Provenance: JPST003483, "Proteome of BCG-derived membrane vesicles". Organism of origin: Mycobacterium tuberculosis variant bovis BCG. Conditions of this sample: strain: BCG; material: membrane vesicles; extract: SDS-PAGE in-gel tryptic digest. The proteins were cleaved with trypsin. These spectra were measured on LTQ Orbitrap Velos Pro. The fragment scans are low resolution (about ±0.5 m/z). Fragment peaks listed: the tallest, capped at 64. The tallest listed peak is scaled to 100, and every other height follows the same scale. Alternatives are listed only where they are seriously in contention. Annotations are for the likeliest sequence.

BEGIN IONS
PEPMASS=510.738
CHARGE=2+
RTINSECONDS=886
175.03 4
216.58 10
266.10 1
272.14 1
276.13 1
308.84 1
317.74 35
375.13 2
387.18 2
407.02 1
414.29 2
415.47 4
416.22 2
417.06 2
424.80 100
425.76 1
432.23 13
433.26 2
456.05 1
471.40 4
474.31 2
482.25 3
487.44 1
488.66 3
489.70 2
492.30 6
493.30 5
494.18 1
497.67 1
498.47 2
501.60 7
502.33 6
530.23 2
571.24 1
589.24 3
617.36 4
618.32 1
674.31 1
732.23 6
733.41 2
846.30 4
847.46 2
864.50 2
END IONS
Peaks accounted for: 175.03 = y1, 317.74 = y5²⁺, 375.13 = y6²⁺, 424.80 = y7²⁺, 432.23 = y3, 433.26 = y3 isotope, 482.25 = y8²⁺, 589.24 = b6, 617.36 = y5-NH3, 618.32 = y5-NH3 isotope, 732.23 = y6-NH3, 733.41 = y6-NH3 isotope, 846.30 = b8, 847.46 = b8 isotope
Top hit: GDVDSDTRR [0.99]
PTMs: none
Chemical formula: C38H65N15O18
Monoisotopic mass: 1019.4632 Da
Matched intensity: 71%
Protein: ATP synthase subunit alpha (atpA, P9WPU7)
Organism: Mycobacterium tuberculosis
Precursor neutral mass: 1019.461 Da
Order not fixed by the main ion series: S5-D6, T7-R8